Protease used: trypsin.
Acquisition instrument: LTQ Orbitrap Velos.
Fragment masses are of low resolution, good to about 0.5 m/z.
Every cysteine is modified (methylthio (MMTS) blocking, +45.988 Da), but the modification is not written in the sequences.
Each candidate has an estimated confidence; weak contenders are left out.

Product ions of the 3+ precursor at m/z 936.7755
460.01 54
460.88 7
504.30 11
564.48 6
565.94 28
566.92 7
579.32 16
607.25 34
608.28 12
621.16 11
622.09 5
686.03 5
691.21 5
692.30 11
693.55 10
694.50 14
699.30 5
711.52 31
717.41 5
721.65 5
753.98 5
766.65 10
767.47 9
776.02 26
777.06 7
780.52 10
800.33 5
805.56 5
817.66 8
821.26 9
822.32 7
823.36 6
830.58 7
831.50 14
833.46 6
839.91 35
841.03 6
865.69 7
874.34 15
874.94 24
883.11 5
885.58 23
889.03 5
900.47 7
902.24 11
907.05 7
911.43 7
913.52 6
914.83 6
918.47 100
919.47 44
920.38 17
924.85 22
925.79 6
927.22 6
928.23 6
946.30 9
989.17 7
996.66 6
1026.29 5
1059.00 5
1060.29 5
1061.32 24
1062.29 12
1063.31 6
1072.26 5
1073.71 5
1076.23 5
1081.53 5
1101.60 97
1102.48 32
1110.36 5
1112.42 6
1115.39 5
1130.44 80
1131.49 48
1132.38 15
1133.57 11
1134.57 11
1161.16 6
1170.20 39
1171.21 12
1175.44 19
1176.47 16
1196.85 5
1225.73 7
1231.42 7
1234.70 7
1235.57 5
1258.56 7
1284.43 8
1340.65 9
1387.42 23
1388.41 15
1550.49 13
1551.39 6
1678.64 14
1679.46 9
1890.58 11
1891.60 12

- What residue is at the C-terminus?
  Lysine, i.e. K.

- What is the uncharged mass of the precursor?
  It comes to 2807.305 Da, via (m/z − 1.00728) × 3.

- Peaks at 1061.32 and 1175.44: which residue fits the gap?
  Peak-to-peak difference 114.12; matches asparagine (N), residue mass 114.04.

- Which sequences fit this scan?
  GPWEHPEIDNPDYQPDPELYLRK, 0.99

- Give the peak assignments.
  y4+ = 579.32, y5+ +L = 692.30, y6+ +E = 821.26, y7+ +P = 918.47, y7++ = 460.01, y9+ +PD = 1130.44, y9++ = 565.94, y10+ +Q = 1258.56, y11++ +Y = 711.52, y14++ +NPD = 874.34, y18++ = 1101.60, y19++ +H = 1170.20, y19+++ = 780.52, y20++ +E = 1234.70, y21+++ +W = 885.58, b5+ = 607.25, b7+ +PE = 833.46, b8+ +I = 946.30, b9+ +D = 1061.32, b10+ +N = 1175.44, b12+ +PD = 1387.42, b12++ = 694.50, b13+ +Y = 1550.49, b13++ = 776.02, b14+ +Q = 1678.64, b14++ = 839.91, b16+ +PD = 1890.58, b18++ +PE = 1059.00, b19++ +L = 1115.39, y7-H2O+ = 900.47, y13++ or y20-H2O+++ = 817.66, b5+ 13C = 608.28, y7+ 13C = 919.47, b9+ 13C = 1062.29, y9+ 13C = 1131.49, b10+ 13C = 1176.47, b12+ 13C = 1388.41, b13+ 13C = 1551.39, b14+ 13C = 1679.46, b16+ 13C = 1891.60

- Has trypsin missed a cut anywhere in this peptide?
  The count is 1, after R22.